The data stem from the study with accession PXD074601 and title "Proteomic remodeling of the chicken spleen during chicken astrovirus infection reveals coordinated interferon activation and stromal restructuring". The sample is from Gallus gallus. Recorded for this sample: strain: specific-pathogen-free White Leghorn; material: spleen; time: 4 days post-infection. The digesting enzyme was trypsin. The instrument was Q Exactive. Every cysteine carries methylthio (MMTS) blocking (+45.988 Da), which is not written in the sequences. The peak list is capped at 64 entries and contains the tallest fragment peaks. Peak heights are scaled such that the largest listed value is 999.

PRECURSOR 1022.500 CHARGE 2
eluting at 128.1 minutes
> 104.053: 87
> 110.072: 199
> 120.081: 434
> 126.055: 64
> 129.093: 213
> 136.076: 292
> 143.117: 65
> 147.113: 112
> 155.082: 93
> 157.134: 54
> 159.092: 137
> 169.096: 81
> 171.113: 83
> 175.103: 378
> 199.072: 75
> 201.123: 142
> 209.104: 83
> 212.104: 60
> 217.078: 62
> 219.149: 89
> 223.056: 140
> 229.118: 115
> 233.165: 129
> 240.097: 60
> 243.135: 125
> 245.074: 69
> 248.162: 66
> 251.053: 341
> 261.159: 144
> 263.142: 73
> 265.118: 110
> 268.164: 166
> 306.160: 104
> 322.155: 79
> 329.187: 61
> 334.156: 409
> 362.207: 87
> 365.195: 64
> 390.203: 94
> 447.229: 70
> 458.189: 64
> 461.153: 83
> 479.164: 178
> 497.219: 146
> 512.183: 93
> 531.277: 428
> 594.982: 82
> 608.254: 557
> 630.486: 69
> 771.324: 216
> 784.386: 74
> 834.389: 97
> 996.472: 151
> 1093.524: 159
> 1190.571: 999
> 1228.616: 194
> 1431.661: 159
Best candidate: FLESTYIPPPYISEMEK
Estimated confidence: probable
Alternative assignments: nothing close
PTMs: none | Formula: C96H142N18O29S | Theoretical neutral mass: 2042.9911 Da | Explained intensity: 30% | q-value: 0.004 | Protein: Nucleoporin 210 (NUP210, A0A8V1A6M1) | Position in protein: 178-194 | Protein's organism: Gallus gallus | Measured neutral mass: 2042.985 Da
Explained peaks: 147.113 = y1, 996.472 = y8, 1093.524 = y9, 1190.571 = y10, 784.386 = y13(2+), 261.159 = b2, 390.203 = b3, 233.165 = a2, 362.207 = a3, 104.053 = imm(M), 120.081 = imm(F), 136.076 = imm(Y)